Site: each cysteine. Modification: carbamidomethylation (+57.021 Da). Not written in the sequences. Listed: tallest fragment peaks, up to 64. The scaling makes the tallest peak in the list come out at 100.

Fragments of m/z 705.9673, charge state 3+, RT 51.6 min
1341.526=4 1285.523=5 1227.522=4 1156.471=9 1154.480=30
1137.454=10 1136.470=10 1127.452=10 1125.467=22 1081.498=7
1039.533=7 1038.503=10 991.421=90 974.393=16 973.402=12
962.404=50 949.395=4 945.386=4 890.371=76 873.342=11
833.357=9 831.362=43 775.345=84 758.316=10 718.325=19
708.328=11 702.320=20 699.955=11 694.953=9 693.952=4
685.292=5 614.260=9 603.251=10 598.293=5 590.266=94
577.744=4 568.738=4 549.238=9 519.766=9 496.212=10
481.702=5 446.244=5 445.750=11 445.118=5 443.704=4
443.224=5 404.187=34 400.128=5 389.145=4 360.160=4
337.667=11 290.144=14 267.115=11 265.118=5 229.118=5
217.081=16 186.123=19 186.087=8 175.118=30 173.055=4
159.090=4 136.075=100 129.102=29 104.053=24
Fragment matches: 104.053 -> imm(M); 136.075 -> imm(Y); 159.090 -> imm(W); 173.055 -> int. DG; 175.118 -> y1; 186.087 -> int. GQ; 186.123 -> b2; 217.081 -> int. TD; 229.118 -> int. VE; 265.118 -> int. YT; 290.144 -> y2; 360.160 -> int. VEM; 389.145 -> int. CVE; 404.187 -> y3; 443.224 -> b4; 481.702 -> b8 2+; 496.212 -> y8 2+; 568.738 -> y9-H2O 2+; 577.744 -> y9 2+; 590.266 -> y4; 603.251 -> b5; 685.292 -> b6-NH3; 699.955 -> parent-H2O 3+; 702.320 -> b6; 718.325 -> y5; 758.316 -> y6-NH3; 775.345 -> y6; 831.362 -> b7; 873.342 -> y7-NH3; 890.371 -> y7; 962.404 -> b8; 973.402 -> y8-H2O; 974.393 -> y8-NH3; 991.421 -> y8; 1125.467 -> b9; 1136.470 -> y9-H2O; 1137.454 -> y9-NH3; 1154.480 -> y9; 1285.523 -> y10
Peptide call: GKEQCVEMYTDGQWNDR
Est. probability: 0.99
Mods: only the fixed ones
Chemical formula: C87H130N26O32S2
Precursor mass error: +0.7 ppm
Matched intensity: 82%
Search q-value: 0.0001
Precursor neutral mass: 2114.880 Da
Order not shown by the fragments: G1-K2, E3-Q4

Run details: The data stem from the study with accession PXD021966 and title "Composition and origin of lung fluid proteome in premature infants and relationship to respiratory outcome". Sample species: Homo sapiens. Experimental condition: material: tracheal aspirate; clinical group: intubated premature infant with lung injury. Protease for the digest: trypsin. Peptides were fragmented with HCD and the spectra were recorded on Q Exactive.